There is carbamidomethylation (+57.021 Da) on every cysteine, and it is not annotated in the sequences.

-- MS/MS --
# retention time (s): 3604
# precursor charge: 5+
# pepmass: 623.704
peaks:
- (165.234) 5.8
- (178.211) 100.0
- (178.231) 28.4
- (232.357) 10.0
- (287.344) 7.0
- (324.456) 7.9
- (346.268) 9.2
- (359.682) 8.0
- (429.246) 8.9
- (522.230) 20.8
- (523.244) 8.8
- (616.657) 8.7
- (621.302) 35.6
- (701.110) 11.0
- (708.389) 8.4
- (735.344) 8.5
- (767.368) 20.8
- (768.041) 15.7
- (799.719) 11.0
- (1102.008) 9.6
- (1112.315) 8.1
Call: RSYDVPPPPMEPDHPFYSNISK[GG]DRR
Estimated confidence: 60%
Competing matches: -
Assignments: 1102.008 is y17++, 767.368 is y18+++, 799.719 is y19+++, 522.230 is b4, 621.302 is b5, 359.682 is b6++

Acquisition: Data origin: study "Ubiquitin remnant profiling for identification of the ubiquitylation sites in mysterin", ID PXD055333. Source organism: Homo sapiens. Sample conditions: strain: HEK293T; material: cells; genotype: mysterin RING finger and RZ finger mutant (H4014N/H4509A) overexpression; extract: K-ε-GG ubiquitin remnant peptide enrichment. Enzymatic digestion was performed using trypsin. Instrument: Orbitrap Fusion Lumos, HCD.